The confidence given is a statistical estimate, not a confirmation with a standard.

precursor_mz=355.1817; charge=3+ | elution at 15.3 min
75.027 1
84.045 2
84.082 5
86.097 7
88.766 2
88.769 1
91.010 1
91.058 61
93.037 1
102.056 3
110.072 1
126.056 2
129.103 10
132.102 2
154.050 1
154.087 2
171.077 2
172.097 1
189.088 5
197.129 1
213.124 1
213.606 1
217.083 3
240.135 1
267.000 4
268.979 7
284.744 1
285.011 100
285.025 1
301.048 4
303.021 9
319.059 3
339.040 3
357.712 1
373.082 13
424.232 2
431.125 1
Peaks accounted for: imm E-H2O = 84.045; imm K-NH3 = 84.082; imm L/I = 86.097; imm E = 102.056; y1+ = 132.102; a2+ = 189.088; b2+ = 217.083; y6-H2O++ = 357.712; y7++ = 424.232
Leading candidate: SEDEKNTKL (confidence 40%)
Observed mass: 1062.523 Da

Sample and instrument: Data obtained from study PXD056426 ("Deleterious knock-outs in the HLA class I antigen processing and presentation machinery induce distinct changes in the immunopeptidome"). Sample source (organism): Homo sapiens. Conditions of this sample: strain: HAP1; material: cultured cells; extract: HLA class I immunopeptides (W6/32 immunoprecipitation). Enzyme: none (no digestion step). These are HCD spectra acquired on Q Exactive HF.